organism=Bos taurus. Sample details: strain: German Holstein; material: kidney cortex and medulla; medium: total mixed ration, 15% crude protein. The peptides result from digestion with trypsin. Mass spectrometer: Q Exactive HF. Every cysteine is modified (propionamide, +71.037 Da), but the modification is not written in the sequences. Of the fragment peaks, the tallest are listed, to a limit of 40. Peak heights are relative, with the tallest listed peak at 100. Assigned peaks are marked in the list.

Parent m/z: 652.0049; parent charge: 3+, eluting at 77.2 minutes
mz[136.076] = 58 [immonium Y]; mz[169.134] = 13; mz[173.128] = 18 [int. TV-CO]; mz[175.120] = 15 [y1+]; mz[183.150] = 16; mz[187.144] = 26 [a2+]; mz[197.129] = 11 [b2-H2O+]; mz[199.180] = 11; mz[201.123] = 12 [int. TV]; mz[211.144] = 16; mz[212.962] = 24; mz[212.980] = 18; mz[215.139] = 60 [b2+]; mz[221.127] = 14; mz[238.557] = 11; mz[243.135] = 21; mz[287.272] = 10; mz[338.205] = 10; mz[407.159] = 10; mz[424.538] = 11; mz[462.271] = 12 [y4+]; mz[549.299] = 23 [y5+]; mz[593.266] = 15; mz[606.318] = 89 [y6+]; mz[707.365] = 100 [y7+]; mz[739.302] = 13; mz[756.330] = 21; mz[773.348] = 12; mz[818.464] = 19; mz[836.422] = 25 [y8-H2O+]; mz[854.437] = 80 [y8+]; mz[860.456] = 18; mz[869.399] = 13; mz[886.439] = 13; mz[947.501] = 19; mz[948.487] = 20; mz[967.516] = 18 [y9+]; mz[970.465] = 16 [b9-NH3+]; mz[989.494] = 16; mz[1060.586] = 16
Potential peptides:
1) LTPNNNGLYIFTGSSTVR: 0.90
Monoisotopic mass: 1952.9956 Da
Explained intensity: 60%
Neutral mass: 1952.993 Da
Termini: one end was not made by the enzyme